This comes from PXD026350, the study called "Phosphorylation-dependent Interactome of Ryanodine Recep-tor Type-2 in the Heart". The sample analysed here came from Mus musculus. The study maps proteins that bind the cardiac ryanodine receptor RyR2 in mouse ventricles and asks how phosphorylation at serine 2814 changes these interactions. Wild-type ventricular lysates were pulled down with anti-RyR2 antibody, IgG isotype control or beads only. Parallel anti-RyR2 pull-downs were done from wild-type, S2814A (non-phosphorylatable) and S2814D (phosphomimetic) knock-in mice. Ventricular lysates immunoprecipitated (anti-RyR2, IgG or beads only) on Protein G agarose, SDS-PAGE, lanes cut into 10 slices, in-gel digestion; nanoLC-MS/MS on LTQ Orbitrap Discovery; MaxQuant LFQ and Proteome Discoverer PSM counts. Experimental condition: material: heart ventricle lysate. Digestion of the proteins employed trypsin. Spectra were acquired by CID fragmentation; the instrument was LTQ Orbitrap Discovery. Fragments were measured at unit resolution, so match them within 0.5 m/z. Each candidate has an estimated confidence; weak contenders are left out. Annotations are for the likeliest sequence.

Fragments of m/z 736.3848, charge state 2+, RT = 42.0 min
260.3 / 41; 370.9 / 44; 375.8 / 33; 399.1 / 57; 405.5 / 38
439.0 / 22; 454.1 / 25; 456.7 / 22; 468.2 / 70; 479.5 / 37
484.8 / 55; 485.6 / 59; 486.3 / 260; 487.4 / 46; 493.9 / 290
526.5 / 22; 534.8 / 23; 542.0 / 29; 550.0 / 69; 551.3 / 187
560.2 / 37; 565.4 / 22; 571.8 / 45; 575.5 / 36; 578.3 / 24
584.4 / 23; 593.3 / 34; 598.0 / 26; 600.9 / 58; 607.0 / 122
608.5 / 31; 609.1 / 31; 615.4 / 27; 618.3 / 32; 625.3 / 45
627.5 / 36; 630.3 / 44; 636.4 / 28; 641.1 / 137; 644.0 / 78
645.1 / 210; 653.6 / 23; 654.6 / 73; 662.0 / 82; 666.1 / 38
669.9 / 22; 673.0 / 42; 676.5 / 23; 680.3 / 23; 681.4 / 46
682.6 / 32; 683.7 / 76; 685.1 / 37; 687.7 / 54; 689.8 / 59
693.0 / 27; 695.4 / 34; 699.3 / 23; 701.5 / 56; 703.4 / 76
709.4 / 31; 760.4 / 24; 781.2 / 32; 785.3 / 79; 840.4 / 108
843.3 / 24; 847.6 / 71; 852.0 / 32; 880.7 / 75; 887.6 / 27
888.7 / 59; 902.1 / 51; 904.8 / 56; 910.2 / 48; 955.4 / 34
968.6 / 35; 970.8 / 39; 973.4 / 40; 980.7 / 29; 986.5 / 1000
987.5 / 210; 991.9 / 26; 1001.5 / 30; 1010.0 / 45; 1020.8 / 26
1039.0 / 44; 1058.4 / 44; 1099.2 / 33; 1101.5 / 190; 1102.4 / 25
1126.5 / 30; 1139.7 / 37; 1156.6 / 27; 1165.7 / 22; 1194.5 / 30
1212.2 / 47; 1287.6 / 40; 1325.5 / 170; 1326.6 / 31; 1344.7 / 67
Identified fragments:
m/z 260.3: y2 +LK
m/z 986.5: y9
m/z 493.9: y9++
m/z 1101.5: y10 +D
m/z 551.3: y10++
m/z 1287.6: y11 +W
m/z 486.3: b4
m/z 785.3: b7 +PSD
m/z 607.0: b11++
m/z 1325.5: b12 +L
m/z 968.6: y9-H2O
m/z 468.2: b4-H2O
m/z 1194.5: b11-H2O
m/z 487.4: b4 isotope
m/z 987.5: y9 isotope
m/z 1102.4: y10 isotope
m/z 1326.6: b12 isotope
Candidate: SPWDPSDRSALLK [almost certain, 99%]
Molecular formula: C65H102N18O21
Theoretical neutral mass: 1470.7467 Da
Error: +5.7 ppm
Cleavages seen: 6 of 12
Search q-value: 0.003
From protein: Natriuretic peptides A (Nppa, P05125)
Order not fixed by the main ion series: S1-P2, P5-D7, R8-L11